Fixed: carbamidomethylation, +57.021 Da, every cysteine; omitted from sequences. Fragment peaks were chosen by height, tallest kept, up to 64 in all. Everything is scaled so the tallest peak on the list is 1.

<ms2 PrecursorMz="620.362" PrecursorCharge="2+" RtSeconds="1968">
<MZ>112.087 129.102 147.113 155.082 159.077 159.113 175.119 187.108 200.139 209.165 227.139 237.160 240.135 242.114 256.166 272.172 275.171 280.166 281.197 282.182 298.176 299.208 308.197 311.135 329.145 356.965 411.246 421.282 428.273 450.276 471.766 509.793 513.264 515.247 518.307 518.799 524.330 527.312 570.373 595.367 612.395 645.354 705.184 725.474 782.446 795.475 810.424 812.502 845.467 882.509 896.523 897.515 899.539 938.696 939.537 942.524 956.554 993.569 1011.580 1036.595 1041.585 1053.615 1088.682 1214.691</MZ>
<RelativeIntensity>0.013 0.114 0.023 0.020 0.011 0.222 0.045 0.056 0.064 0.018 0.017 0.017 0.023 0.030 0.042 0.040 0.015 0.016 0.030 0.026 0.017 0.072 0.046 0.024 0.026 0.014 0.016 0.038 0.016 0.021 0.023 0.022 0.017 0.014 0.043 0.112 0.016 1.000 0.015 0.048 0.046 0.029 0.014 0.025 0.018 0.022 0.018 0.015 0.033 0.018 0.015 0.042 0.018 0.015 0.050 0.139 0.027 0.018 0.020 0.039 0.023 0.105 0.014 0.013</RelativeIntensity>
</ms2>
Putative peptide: SVPGSSIALRPR
Confidence: secure
Molecular formula: C53H94N18O16
Matched intensity: 67%
Bonds covered: 9 of 11
Protein's organism: Homo sapiens
Residues whose order the peaks leave open: S1-V2, A8-L9
Marked peaks: Imm-R-NH3 (112.087); int. PG (155.082); a2 (159.113); y1 (175.119); b2 (187.108); int. PGS (242.114); a3 (256.166); y2 (272.172); int. PGSS (329.145); y3-NH3 (411.246); y3 (428.273); y8++ (450.276); int. PGSSIA (513.264); b6 (515.247); y10-H2O++ (518.307); y10-NH3++ (518.799); y4-NH3 (524.330); y10++ (527.312); y5-NH3 (595.367); y5 (612.395); y6 (725.474); y7-NH3 (795.475); y7 (812.502); y8-NH3 (882.509); y8 (899.539); y9-NH3 (939.537); y9 (956.554); y10-NH3 (1036.595); y10 (1053.615)

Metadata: Taxonomy: Homo sapiens. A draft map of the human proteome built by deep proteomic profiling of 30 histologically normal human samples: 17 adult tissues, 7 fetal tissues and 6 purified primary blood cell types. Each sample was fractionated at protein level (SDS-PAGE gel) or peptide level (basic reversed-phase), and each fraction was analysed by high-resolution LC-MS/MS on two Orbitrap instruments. Recorded for this sample: clinical group: histologically normal; time: adult; material: retina; extract: basic reversed-phase peptide fractionation; method: basic reversed-phase fractionation, LTQ Orbitrap Elite; fraction: 09. Fragmentation technique: HCD.